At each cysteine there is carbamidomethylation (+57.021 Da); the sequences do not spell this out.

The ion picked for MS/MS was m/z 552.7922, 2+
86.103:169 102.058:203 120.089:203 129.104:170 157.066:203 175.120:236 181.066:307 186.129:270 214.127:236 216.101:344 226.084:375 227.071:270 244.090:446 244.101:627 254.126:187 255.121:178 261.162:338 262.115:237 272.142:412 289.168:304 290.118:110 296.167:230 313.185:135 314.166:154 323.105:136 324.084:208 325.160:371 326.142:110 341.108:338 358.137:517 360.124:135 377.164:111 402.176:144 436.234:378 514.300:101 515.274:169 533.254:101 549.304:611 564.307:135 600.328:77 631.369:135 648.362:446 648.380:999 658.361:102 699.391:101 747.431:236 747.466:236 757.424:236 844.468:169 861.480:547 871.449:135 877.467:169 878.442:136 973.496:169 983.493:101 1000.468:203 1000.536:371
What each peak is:
Imm-E 102.058
y1 175.120
a2 216.101
b2-H2O 226.084
b2-NH3 227.071
b2 244.090
internal-LF 261.162
internal-FN 262.115
y2-NH3 272.142
y2 289.168
internal-NVV 313.185
b3-NH3 341.108
b3 358.137
y3 436.234
y4 549.304
y5-NH3 631.369
y5 648.380
y6 747.466
y7-NH3 844.468
y7 861.480
y8-NH3 973.496
Top hit: NENVVLFNR (99%)
Modified residues: none; Precursor error: -2.3 ppm; Share of listed intensity explained: 51%; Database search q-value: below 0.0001; Neutral mass: 1103.570 Da; Order not shown by the fragments: N1-E2

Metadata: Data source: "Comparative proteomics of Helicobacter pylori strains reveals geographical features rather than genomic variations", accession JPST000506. The proteins underwent trypsin digestion.